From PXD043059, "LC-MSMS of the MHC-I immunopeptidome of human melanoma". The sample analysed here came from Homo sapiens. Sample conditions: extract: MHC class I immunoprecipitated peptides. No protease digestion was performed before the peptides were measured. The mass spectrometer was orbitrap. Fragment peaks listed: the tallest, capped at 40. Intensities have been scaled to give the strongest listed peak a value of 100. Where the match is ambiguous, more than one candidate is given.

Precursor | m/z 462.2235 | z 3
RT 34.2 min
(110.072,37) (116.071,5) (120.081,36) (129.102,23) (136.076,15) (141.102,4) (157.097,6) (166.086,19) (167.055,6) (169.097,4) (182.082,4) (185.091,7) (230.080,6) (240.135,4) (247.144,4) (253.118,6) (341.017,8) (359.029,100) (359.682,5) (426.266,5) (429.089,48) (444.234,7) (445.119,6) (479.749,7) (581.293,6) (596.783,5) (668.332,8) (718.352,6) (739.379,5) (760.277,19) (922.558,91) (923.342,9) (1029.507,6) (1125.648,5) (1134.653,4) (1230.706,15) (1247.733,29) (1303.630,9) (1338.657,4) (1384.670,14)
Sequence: KYM(ox)EVHEKASF (90%)
Chemical formula: C62H93N15O19S | Theoretical neutral mass: 1383.6493 Da | Precursor mass error: -0.4 ppm | Explained intensity: 22% | Bond coverage: 4 of 10 | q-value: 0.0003 | Precursor neutral mass: 1383.649 Da
What each peak is:
- imm. H, 110.07
- imm. F, 120.08
- y1, 166.09
- imm. Y, 136.08
- y2, 253.12
- y6, 718.35
- y5, 581.29
- y6(2+), 359.68